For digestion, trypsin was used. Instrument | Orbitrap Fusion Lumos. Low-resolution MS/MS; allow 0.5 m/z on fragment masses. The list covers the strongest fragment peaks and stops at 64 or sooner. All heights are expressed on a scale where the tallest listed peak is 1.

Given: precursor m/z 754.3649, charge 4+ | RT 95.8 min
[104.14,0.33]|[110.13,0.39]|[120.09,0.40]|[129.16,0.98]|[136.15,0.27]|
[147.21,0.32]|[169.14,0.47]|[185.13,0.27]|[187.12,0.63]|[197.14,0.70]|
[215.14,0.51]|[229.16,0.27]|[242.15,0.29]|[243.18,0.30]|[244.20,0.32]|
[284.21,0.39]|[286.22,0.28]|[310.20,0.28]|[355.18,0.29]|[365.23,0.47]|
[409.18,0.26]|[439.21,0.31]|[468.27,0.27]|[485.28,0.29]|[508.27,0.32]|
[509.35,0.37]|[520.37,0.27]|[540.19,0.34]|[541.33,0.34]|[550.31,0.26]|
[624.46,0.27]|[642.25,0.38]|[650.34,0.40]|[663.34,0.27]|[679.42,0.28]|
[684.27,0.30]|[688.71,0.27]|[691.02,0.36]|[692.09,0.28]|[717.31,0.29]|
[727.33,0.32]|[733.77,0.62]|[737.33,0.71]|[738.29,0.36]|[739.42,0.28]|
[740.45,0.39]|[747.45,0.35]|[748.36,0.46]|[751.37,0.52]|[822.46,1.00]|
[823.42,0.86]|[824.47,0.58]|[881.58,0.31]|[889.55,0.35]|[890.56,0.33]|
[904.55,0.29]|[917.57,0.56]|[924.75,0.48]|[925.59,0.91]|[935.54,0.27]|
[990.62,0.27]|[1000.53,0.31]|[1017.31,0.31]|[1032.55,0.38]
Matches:
* GELHAIDM(ox)DMNHIPDAAMTIATTALFAK (confidence 45%)
* GELHAIDMDM(ox)NHIPDAAMTIATTALFAK (confidence 35%)
* GELHAIDMDMNHIPDAAM(ox)TIATTALFAK (confidence 10%)
Measured neutral mass: 3013.430 Da
Peak assignments for the leading candidate: 147.21 y1 +K, 365.23 y3 +FA, 650.34 y6 +TAL, 751.37 y7 +T, 822.46 y8 +A, 935.54 y9 +I, 468.27 y9²⁺, 187.12 b2 +GE, 508.27 b5 +LHA, 691.02 b12²⁺, 747.45 b13²⁺ +I, 924.75 b17²⁺, 409.18 a4, 104.14 imm M, 110.13 imm H, 120.09 imm F